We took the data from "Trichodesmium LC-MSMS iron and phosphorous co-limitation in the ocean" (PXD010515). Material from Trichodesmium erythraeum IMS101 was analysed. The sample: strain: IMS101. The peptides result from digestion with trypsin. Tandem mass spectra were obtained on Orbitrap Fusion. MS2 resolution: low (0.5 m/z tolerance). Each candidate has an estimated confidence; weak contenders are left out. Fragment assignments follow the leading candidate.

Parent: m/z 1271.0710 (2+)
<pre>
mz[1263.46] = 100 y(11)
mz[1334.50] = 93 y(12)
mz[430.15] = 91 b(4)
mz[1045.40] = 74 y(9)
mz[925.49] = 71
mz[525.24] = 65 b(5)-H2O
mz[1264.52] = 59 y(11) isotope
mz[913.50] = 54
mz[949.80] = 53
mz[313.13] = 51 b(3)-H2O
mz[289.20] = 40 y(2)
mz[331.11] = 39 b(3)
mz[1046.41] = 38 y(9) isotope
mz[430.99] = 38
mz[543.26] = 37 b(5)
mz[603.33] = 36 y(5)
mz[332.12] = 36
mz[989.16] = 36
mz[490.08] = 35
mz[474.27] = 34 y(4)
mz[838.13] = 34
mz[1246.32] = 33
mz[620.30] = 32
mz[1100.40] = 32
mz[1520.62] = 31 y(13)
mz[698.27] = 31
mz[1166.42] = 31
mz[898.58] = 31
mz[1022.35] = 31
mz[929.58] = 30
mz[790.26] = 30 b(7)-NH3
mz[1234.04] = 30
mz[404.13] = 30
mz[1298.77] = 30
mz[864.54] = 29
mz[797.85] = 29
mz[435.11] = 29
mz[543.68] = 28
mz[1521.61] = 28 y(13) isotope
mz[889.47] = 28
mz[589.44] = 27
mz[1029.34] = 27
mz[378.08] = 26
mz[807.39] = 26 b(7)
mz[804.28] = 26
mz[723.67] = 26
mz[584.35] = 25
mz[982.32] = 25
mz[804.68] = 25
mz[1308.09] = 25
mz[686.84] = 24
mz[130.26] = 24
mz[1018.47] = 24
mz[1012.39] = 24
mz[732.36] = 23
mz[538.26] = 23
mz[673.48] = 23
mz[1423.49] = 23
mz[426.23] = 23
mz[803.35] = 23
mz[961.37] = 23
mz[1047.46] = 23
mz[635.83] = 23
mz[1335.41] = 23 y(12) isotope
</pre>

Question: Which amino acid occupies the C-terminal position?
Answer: R (arginine).

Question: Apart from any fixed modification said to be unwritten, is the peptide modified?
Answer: Modifications to report: none.

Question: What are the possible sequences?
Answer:
* DSQVLYTDVWASMGQEQEANNR (almost certain)

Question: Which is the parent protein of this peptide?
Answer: Ornithine carbamoyltransferase (Tery_1323, Q116D0), residues 216 to 237.

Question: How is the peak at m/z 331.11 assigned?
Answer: mz=331.11; ion=b(3); description=the first 3 residues (DSQ), charge 1+